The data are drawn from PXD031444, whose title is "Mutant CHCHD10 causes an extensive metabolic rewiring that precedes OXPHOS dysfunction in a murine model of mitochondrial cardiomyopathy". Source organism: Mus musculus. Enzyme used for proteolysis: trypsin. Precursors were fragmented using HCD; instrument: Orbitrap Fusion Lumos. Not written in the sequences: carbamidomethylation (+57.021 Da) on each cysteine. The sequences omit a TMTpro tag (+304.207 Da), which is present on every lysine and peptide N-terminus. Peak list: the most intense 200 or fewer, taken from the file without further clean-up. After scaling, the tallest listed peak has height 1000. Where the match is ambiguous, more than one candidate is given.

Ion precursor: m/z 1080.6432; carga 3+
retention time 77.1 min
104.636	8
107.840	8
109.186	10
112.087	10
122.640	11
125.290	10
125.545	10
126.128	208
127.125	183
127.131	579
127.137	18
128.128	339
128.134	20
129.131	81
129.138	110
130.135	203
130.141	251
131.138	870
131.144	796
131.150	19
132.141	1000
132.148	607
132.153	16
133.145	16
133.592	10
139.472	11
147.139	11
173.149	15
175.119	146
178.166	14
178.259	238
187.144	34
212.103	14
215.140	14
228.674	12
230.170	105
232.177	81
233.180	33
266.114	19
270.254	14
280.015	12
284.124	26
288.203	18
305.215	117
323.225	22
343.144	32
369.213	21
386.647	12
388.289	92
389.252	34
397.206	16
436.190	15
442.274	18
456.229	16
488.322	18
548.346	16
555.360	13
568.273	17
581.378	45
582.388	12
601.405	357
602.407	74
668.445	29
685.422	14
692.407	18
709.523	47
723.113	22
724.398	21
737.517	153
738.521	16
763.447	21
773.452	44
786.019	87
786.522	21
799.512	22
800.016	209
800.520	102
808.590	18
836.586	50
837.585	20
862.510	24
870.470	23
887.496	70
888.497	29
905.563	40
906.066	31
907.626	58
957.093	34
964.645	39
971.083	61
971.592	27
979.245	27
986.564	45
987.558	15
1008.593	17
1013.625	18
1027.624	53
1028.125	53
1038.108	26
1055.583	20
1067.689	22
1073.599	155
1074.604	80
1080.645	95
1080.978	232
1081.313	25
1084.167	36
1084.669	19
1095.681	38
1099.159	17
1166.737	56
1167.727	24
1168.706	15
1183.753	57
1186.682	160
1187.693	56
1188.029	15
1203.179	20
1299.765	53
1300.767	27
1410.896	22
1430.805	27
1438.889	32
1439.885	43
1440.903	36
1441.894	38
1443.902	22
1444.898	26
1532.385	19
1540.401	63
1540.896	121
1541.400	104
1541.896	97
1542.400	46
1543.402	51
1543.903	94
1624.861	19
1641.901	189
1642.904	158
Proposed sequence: KVAGMAKPNMIISVNGDLVTIR
Reliability: 99%
Alternatives: nothing close
Calculated monoisotopic mass: 3238.9079 Da
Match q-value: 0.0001
Protein: Fatty acid-binding protein, adipocyte (Fabp4, P04117)
Residues: 32-53
Measured neutral mass: 3238.908 Da
Fragment assignments: [(175.119, "y1+"), (288.203, "y2+"), (389.252, "y3+"), (488.322, "y4+"), (601.405, "y5+"), (773.452, "y7+"), (887.496, "y8+"), (986.564, "y9+"), (1073.599, "y10+"), (1186.682, "y11+"), (1299.765, "y12+"), (1430.805, "y13+"), (1641.901, "y15+"), (737.517, "b1+"), (836.586, "b2+"), (907.626, "b3+"), (964.645, "b4+"), (1095.681, "b5+"), (548.346, "b5++"), (800.016, "b7++"), (905.563, "b9++"), (971.083, "b10++"), (1027.624, "b11++"), (1084.167, "b12++"), (870.470, "y8-NH3+"), (1055.583, "y10-H2O+"), (1624.861, "y15-NH3+"), (1168.706, "b14-NH3++"), (709.523, "a1+"), (808.590, "a2+"), (1067.689, "a5+"), (1080.645, "p+++"), (187.144, "int TI-CO"), (212.103, "int PN"), (215.140, "int TI"), (343.144, "int PNM"), (456.229, "int PNMI"), (692.407, "int GMAK"), (112.087, "imm(R-NH3)"), (305.215, "tag ion"), (126.128, "reporter ion"), (127.125, "reporter ion"), (127.131, "reporter ion"), (127.137, "reporter ion"), (128.128, "reporter ion"), (128.134, "reporter ion"), (129.131, "reporter ion"), (129.138, "reporter ion"), (130.135, "reporter ion"), (130.141, "reporter ion"), (131.138, "reporter ion"), (131.144, "reporter ion"), (131.150, "reporter ion"), (132.141, "reporter ion"), (132.148, "reporter ion"), (132.153, "reporter ion"), (133.145, "reporter ion"), (602.407, "y5+ isotope"), (738.521, "b1+ isotope"), (800.520, "b7++ isotope"), (837.585, "b2+ isotope"), (888.497, "y8+ isotope"), (906.066, "b9++ isotope"), (971.592, "b10++ isotope"), (1028.125, "b11++ isotope"), (1074.604, "y10+ isotope"), (1080.978, "p+++ isotope"), (1081.313, "p+++ 2nd isotope"), (1084.669, "b12++ isotope"), (1187.693, "y11+ isotope"), (1300.767, "y12+ isotope"), (1642.904, "y15+ isotope")]